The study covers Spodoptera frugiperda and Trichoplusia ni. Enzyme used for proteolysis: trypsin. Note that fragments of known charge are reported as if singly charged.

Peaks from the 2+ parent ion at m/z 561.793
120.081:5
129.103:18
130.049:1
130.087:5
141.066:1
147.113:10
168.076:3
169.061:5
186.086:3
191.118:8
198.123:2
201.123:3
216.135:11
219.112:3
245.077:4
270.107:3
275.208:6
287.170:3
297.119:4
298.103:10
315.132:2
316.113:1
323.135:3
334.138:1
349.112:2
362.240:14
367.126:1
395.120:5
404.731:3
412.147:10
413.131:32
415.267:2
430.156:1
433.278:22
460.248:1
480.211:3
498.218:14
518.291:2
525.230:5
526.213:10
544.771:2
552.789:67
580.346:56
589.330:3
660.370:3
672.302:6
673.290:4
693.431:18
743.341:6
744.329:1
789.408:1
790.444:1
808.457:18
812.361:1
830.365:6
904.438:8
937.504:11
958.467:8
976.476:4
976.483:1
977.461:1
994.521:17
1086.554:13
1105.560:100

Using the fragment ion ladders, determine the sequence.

The precursor is at m/z 561.793, its charge is 2+, and its neutral mass is 1121.571 Da.

Starting from water plus a proton (19.018), the y series reads from the C-terminus:
y1 147.113: +128.095 = K
y2 275.208: +128.095 = K
y3 362.240: +87.032 = S
y4 433.278: +71.038 = A
y5 580.346: +147.068 = F
y6 693.431: +113.085 = L/I
y7 808.457: +115.026 = D
y8 937.504: +129.047 = E
y9 994.521: +57.017 = G
From the end of the y ladder to the whole peptide (MH+): 128.06 = Q

b series read N-terminus first; origin at a proton (1.007):
b2 186.086: +185.079 = maybe A + N, or G + Q; order not shown
b3 315.132: +129.046 = E
b4 430.156: +115.024 = D
b? 976.476: +546.320 = a stretch of undetermined residues
Whole peptide (MH+, less water) minus the last b ion: 128.09 = K

Peptide match QGEDIFASKK; calc. mass 1121.572 Da. The mass differences alone cannot distinguish L from I.

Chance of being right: 0.99
Interpreted peaks: 552.789 -> precursor-H2O 2+, 580.346 -> y5, 413.131 -> b4-NH3, 433.278 -> y4, 693.431 -> y6, 129.103 -> y1-H2O, 808.457 -> y7, 994.521 -> y9, 362.240 -> y3, 216.135 -> int(SK), 937.504 -> y8, 412.147 -> b4-H2O, 298.103 -> b3-NH3, 526.213 -> b5-NH3, 147.113 -> y1, 191.118 -> int(FA-CO), 958.467 -> b9-H2O, 275.208 -> y2, 743.341 -> b7-H2O, 672.302 -> b6-H2O, 830.365 -> b8-H2O, 120.081 -> Imm-F, 525.230 -> b5-H2O, 169.061 -> b2-NH3, 130.087 -> y1-NH3, 245.077 -> int(ED), 976.476 -> b9, 673.290 -> b6-NH3, 297.119 -> b3-H2O, 186.086 -> b2, 404.731 -> y7 2+, 168.076 -> b2-H2O, 219.112 -> int(FA), 287.170 -> int(ASK), 198.123 -> int(SK-H2O), 415.267 -> y4-H2O, 315.132 -> b3, 430.156 -> b4, 790.444 -> y7-H2O, 460.248 -> y8-H2O 2+